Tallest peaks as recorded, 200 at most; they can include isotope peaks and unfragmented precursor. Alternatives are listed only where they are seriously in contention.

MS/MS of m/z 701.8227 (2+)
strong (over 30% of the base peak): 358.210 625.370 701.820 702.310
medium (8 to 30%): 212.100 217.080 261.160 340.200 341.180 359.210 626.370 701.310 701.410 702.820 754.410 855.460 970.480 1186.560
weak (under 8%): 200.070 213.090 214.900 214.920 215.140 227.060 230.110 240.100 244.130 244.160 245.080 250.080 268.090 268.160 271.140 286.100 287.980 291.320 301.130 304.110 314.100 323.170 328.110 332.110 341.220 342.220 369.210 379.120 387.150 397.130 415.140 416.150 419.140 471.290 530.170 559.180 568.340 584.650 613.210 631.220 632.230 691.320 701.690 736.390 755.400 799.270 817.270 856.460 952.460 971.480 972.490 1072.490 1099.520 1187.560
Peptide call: ESSEDTEGPLPNK
Est. probability: 99%
Formula: C57H91N15O26
Monoisotopic mass: 1401.6260 Da
Matched intensity: 65%
Protein's organism: Rattus norvegicus
Measured neutral mass: 1401.631 Da
Fragment assignments:
mz,ion
217.080,b2
244.130,y2-NH3
261.160,y2
286.100,b3-H2O
304.110,b3
314.100,internal-SED-H2O
332.110,internal-SED
340.200,y3-H2O
341.180,y3-NH3
358.210,y3
359.210,y3 iso1
415.140,b4-H2O
419.140,internal-SSED
471.290,y4
530.170,b5-H2O
568.340,y5
625.370,y6
626.370,y6 iso1
631.220,b6-H2O
701.820,prec^2+
736.390,y7-H2O
754.410,y7
817.270,b8-H2O
855.460,y8
856.460,y8 iso1
952.460,y9-H2O
970.480,y9
971.480,y9 iso1
972.490,y9 iso2
1099.520,y10
1186.560,y11
1187.560,y11 iso1

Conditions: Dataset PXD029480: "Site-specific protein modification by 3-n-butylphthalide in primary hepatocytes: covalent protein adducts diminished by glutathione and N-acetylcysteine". organism=Rattus norvegicus. Digest: trypsin. Which instrument? Q Exactive HF-X.